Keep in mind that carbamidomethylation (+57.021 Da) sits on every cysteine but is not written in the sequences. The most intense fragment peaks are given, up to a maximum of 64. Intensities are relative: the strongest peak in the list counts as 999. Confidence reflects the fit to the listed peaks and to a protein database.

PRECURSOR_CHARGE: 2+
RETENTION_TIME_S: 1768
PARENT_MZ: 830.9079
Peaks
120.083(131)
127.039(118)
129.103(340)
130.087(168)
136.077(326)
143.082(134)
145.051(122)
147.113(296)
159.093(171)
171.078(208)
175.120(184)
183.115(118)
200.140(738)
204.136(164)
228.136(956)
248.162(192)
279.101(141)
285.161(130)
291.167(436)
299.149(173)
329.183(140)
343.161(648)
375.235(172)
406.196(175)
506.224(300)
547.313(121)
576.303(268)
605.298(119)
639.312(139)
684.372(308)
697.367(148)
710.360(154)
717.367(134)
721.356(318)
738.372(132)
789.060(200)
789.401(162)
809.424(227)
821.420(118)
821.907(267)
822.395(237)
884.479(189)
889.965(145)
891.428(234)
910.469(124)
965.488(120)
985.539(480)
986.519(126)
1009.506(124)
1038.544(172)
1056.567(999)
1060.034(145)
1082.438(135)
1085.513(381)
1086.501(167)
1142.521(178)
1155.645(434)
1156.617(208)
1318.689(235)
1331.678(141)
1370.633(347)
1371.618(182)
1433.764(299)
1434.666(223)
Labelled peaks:
* 147.113 = y1
* 204.136 = y2
* 291.167 = y3
* 406.196 = y4
* 576.303 = y6
* 299.149 = b2
* 697.367 = b6
* 1085.513 = b9
* 1142.521 = b10
* 1370.633 = b12
* 129.103 = y1-18
* 130.087 = y1-17
* 821.907 = precursor-18^2
* 822.395 = precursor-17^2
* 159.093 = Imm-W
Ranked matches:
* (fo)-NRPTSISWDGLDSGK (0.80)

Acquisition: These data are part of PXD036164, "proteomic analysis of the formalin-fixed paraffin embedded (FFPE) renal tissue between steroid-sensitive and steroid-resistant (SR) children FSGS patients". This one is from Homo sapiens. Digestion: trypsin. Tandem mass spectra were obtained on Q Exactive HF by means of HCD fragmentation.